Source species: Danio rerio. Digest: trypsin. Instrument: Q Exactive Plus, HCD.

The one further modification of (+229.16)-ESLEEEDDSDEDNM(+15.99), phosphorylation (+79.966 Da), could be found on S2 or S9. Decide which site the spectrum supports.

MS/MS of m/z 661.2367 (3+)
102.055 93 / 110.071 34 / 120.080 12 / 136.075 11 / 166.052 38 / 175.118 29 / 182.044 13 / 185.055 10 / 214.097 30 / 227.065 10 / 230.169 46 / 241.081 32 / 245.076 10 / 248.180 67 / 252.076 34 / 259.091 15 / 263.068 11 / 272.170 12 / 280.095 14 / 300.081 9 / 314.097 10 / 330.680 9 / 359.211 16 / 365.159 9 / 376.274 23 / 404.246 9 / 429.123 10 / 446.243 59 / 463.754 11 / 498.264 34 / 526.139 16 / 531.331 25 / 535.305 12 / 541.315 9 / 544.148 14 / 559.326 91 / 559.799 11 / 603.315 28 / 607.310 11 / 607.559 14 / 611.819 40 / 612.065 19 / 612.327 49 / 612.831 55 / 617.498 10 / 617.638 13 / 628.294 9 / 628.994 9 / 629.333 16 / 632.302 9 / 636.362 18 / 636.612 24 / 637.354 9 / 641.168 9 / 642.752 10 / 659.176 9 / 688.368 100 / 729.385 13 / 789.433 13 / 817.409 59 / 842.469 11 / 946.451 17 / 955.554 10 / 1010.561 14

The site is S9: (+229.16)-ESLEEEDDS(+79.97)DEDNM(+15.99). Compatible with b2 at 446.243, b3 at 559.326 and b4 at 688.368: S9. Not compatible: S2.

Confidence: 99%
Peak assignments: 102.055 immonium E | 166.052 y1 | 230.169 intact tag | 263.068 y2-NH3 | 280.095 y2 | 359.211 b1 | 446.243 b2 | 531.331 a3 | 541.315 b3-H2O | 559.326 b3 | 688.368 b4 | 817.409 b5 | 946.451 b6